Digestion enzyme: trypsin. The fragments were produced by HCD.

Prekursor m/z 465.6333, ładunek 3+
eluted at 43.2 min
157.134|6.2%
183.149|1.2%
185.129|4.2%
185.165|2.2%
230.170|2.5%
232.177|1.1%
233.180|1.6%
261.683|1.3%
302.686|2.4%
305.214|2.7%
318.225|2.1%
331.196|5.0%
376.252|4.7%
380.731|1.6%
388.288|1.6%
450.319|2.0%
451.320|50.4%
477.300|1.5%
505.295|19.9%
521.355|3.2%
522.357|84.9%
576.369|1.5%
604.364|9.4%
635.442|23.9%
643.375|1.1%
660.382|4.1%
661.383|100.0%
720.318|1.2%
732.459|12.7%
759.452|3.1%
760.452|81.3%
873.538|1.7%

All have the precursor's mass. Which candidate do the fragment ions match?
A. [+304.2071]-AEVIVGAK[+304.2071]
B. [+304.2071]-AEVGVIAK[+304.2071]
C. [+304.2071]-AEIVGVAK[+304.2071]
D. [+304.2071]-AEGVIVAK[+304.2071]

Best fit: B

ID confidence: 99%
Identified fragments:
* 157.13 = IA-CO internal
* 185.13 = IA internal
* 261.68 = y2^2
* 305.21 = whole tag
* 318.23 = y3^2
* 376.25 = b1
* 451.32 = y1
* 477.30 = a2
* 505.30 = b2
* 522.36 = y2
* 576.37 = a3
* 604.36 = b3
* 635.44 = y3
* 643.38 = b4-H2O
* 661.38 = b4
* 732.46 = a5
* 760.45 = b5
* 873.54 = b6